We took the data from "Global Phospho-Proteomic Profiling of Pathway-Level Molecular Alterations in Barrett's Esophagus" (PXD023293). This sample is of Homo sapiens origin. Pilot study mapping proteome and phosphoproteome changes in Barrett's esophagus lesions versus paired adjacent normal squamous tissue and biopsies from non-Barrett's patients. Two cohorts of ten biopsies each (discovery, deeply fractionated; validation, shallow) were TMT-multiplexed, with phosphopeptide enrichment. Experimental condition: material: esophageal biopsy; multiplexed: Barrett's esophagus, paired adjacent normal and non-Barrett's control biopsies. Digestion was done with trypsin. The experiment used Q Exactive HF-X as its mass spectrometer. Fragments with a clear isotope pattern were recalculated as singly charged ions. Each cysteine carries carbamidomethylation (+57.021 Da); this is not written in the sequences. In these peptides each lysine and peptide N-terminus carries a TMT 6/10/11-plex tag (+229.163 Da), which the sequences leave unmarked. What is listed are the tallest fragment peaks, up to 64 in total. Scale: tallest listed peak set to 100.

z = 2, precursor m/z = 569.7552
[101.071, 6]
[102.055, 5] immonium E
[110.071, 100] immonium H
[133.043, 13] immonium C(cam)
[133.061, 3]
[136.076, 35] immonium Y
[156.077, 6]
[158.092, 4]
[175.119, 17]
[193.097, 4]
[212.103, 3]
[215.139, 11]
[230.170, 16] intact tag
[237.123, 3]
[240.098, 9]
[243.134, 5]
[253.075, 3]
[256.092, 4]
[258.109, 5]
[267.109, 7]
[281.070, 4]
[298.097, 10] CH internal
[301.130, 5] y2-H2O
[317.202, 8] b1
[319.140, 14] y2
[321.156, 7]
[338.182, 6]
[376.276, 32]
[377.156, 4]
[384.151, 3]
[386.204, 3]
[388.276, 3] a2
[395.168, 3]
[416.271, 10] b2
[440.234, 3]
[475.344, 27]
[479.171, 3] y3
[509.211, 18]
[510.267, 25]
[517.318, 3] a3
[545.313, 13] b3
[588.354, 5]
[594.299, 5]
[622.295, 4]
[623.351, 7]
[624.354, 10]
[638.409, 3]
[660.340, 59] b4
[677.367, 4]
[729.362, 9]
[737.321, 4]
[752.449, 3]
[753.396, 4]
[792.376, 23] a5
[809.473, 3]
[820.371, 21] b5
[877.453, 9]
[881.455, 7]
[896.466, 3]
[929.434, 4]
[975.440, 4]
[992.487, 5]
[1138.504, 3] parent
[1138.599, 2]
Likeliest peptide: SVEDCHY (prob. 85%)
Modifications: only the fixed ones
Calculated mass: 1137.4964 Da
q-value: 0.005
Species: Homo sapiens
Observed mass: 1137.496 Da